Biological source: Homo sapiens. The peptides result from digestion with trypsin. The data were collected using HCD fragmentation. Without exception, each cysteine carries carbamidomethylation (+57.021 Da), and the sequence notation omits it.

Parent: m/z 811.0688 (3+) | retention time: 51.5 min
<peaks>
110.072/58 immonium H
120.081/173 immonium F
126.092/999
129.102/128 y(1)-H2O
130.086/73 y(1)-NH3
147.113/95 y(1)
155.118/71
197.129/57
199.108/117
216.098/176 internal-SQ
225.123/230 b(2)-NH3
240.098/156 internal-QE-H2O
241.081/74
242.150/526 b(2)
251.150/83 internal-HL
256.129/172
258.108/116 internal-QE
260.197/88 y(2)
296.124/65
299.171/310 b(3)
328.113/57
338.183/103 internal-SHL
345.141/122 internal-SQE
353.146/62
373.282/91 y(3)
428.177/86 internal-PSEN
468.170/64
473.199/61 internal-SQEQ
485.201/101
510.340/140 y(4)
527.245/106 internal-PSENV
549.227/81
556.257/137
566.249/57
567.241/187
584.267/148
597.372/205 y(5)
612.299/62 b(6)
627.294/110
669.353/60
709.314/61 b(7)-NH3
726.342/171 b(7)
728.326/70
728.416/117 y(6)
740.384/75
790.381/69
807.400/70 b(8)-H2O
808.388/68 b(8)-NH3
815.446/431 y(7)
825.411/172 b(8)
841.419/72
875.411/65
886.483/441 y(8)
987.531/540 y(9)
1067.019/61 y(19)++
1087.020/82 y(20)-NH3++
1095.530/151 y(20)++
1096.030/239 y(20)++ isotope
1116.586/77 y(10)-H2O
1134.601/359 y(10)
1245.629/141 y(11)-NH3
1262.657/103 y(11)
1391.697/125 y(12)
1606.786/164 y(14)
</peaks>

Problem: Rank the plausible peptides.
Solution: (ac)-AKGPSENVSQEQFTASMSHLLK
Probability: 99%
Competing matches: none in contention

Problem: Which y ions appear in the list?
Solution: y1, y2, y3, y4, y5, y6, y7, y8, y9, y10, y11, y12, y14, y19 and y20.

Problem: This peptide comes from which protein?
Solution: MTOR-associated protein MEAK7 (MEAK7, Q6P9B6), residues 79 to 100.

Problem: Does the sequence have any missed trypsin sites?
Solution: 1: after K2.